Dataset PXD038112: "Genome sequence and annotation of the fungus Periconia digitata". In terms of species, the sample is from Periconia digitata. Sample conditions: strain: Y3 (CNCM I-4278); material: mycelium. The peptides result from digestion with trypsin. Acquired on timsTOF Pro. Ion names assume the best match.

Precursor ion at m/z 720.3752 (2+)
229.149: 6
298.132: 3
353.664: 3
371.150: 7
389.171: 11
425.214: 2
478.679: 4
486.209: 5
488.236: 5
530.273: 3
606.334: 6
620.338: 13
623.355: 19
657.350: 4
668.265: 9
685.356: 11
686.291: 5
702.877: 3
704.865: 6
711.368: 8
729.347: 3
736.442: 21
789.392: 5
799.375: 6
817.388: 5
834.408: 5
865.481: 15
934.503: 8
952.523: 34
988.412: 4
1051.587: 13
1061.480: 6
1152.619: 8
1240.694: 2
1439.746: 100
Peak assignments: 623.355 y5; 736.442 y6; 865.481 y7; 952.523 y8; 1051.587 y9; 1152.619 y10; 620.338 y11²⁺; 389.171 b4; 488.236 b5; 817.388 b8; 606.334 y5-NH3; 934.503 y8-H2O; 371.150 b4-H2O; 686.291 b7-H2O; 799.375 b8-H2O; 789.392 a8; 711.368 precursor-H2O²⁺; 1439.746 precursor
Interpretation: AESTVSELPTHIR - very strong
Modified residues: none; Calculated monoisotopic mass: 1438.7416 Da; Explained intensity: 79%; Bond coverage: 7 of 12; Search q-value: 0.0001; From protein: PXA domain-containing protein (PDIGIT_LOCUS8484, A0A9W4XKX5); Position in protein: 761-773